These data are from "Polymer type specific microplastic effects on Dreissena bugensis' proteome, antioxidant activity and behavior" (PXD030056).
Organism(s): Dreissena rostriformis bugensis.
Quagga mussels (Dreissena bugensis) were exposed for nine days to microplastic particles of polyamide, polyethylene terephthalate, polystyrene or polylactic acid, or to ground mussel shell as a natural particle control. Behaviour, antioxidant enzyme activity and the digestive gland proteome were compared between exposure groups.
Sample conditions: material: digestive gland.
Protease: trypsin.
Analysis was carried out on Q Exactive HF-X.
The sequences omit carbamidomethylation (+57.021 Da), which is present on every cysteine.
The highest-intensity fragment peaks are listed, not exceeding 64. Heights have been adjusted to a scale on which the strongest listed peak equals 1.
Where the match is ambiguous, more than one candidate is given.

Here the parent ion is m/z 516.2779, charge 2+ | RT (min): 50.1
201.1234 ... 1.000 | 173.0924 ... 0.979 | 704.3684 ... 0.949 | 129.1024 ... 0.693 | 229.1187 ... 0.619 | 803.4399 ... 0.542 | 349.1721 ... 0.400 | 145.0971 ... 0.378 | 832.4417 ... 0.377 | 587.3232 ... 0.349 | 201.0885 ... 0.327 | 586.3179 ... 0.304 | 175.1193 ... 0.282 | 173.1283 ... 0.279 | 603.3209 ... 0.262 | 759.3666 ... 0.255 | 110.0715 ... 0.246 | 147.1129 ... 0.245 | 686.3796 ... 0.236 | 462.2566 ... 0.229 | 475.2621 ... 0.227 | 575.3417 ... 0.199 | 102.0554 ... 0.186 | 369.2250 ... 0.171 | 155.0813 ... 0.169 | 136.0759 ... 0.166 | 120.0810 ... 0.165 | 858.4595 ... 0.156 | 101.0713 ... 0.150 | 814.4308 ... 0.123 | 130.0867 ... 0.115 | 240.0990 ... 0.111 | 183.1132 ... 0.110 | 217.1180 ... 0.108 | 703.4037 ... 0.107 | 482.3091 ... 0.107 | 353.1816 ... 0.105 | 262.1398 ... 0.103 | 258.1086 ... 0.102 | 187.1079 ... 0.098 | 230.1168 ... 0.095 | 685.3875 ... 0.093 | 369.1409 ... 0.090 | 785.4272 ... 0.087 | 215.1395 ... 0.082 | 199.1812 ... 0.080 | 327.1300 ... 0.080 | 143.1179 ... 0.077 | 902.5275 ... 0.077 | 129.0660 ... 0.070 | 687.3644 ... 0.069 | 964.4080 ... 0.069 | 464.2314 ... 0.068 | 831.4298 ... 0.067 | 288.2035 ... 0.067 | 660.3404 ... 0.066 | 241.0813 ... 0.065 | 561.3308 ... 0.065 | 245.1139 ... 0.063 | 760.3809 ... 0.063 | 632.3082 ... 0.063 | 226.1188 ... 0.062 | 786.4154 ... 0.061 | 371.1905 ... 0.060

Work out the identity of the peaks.
y1 = 175.1193; y4 = 475.2621; y5 = 603.3209; y6 = 704.3684; y7 = 803.4399; b2 = 229.1187; y7-H2O = 785.4272; y7-NH3 = 786.4154; a2 = 201.1234; Imm-Q = 101.0713

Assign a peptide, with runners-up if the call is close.
DLVTQTAQR (almost certain, 99%)

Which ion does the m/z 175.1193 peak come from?
m/z 175.1193 is identified as y1, representing the last residue (R), charge 1+.